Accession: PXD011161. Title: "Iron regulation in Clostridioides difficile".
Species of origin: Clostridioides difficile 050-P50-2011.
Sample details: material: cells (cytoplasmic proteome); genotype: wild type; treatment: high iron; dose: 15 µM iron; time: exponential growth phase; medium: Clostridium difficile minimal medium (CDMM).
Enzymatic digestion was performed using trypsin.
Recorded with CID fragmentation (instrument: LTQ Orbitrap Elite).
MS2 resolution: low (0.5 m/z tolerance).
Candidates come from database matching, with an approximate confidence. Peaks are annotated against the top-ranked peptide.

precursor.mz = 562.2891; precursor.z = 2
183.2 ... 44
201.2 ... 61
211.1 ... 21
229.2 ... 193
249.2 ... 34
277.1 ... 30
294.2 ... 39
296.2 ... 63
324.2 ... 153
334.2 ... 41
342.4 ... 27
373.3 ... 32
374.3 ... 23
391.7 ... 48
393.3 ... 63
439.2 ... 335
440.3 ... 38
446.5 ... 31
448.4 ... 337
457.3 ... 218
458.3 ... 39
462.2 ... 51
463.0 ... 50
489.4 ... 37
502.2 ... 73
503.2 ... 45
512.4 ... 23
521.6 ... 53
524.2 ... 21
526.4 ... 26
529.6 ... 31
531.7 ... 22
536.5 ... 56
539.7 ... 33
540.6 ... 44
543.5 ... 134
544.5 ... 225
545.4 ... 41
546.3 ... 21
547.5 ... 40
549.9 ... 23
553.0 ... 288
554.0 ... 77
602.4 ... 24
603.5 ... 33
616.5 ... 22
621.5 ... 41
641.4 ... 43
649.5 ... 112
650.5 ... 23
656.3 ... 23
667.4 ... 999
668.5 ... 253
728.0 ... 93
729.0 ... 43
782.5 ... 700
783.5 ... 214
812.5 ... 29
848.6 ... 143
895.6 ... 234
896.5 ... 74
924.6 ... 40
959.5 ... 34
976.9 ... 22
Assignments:
201.2 a2
211.1 b2-H2O
229.2 b2
294.2 y2
324.2 b3-H2O
342.4 b3
439.2 y3-H2O or b4-H2O
448.4 y7(2+)
457.3 y3 or b4
526.4 a5
649.5 b6-H2O
667.4 y5
668.5 y5+i
782.5 y6
783.5 y6+i
812.5 b7-H2O
895.6 y7
896.5 y7+i
959.5 b8-H2O
Proposed peptides: {"EVIDPIYM(ox)K": "99%"}
Molecular formula: C51H82N10O16S
Calculated mass: 1122.5631 Da
Precursor error: +0.5 ppm
Explained intensity: 63%
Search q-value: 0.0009
From protein: Spermidine/putrescine ABC transporter permease (potB_1, A0A381I834)
Location: 48-56
Organism: Clostridioides difficile
Measured neutral mass: 1122.564 Da
Order not fixed by the main ion series: E1-V2, P5-Y7, M8-K9